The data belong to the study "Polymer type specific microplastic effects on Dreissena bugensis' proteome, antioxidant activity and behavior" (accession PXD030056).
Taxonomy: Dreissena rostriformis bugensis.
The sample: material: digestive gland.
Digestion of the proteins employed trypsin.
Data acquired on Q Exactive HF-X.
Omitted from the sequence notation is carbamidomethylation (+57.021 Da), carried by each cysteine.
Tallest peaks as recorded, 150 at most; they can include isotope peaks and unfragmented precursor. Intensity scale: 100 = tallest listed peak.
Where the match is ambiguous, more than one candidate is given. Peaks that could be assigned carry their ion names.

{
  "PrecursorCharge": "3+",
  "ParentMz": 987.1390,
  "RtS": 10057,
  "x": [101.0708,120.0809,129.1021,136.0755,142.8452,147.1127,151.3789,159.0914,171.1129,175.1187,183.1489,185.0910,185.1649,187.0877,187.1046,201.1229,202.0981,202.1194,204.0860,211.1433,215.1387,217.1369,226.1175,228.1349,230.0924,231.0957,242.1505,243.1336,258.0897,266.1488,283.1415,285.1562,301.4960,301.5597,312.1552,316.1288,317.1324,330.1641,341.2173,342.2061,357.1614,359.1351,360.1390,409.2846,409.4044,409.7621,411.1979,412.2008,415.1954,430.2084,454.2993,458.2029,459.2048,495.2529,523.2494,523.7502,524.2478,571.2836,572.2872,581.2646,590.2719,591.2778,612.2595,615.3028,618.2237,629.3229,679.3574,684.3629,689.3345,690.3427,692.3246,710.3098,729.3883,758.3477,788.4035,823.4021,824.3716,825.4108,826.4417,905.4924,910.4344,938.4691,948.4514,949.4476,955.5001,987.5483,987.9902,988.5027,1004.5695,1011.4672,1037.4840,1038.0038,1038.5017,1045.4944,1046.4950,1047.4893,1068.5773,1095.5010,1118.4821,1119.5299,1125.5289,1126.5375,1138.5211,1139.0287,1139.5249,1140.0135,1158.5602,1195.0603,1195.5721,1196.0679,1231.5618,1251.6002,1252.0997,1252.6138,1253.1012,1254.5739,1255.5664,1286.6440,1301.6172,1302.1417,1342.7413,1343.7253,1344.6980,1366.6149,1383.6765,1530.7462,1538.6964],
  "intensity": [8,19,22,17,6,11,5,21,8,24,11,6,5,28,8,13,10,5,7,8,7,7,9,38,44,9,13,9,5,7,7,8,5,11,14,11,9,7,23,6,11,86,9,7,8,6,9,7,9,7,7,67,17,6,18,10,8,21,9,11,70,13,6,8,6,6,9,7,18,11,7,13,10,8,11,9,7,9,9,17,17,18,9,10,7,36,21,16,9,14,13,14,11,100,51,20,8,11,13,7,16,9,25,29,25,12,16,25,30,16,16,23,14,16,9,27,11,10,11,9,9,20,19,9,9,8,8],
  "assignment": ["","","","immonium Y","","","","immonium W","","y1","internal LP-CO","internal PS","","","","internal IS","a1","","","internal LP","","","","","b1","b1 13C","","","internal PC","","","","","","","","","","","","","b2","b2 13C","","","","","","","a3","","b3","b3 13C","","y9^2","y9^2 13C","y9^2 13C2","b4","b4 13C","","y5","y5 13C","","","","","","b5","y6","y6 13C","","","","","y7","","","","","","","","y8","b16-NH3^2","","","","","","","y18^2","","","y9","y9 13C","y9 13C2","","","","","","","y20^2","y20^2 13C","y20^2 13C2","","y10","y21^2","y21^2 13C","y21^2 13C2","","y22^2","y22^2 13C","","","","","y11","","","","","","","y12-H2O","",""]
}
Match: [Carbamyl]-WEVLISDYHDLSGDKLPCVVPSACR
Assignment confidence: 90%
Next best: none in contention
Mods: carbamylation on the N-terminus | Chemical formula: C129H199N35O41S2 | Calculated monoisotopic mass: 2958.4004 Da | Precursor error: -1.8 ppm | Observed mass: 2958.395 Da | Order not fixed by the main ion series: S6-D7, Y8-D14, P21-C24